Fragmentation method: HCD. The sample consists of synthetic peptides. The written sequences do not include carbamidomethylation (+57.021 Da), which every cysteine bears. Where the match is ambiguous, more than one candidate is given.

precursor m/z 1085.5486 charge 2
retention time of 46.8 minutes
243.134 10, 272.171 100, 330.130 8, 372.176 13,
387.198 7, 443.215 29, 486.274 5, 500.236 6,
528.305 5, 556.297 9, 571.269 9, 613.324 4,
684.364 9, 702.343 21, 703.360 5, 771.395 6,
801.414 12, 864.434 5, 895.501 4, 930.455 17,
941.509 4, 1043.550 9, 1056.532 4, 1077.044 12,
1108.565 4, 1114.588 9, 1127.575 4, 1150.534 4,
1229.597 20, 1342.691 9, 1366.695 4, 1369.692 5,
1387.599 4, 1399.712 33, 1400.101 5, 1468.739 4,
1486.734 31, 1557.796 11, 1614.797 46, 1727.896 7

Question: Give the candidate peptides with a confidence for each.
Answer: IEEALGASGLDALEVSEVDPR
Estimated probability: 99%

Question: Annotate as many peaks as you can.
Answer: 243.134 -> b2, 272.171 -> y2, 330.130 -> internal EEA, 372.176 -> b3, 387.198 -> y3, 443.215 -> b4, 486.274 -> y4, 528.305 -> a5, 556.297 -> b5, 613.324 -> b6, 684.364 -> b7, 702.343 -> y6, 771.395 -> b8, 801.414 -> y7, 864.434 -> y17^2, 930.455 -> y8, 941.509 -> b10, 1043.550 -> y9, 1056.532 -> b11, 1077.044 -> prec-NH3^2, 1114.588 -> y10, 1127.575 -> b12, 1229.597 -> y11, 1342.691 -> y12, 1369.692 -> b14, 1399.712 -> y13, 1468.739 -> b15, 1486.734 -> y14, 1557.796 -> y15, 1614.797 -> y16, 1727.896 -> y17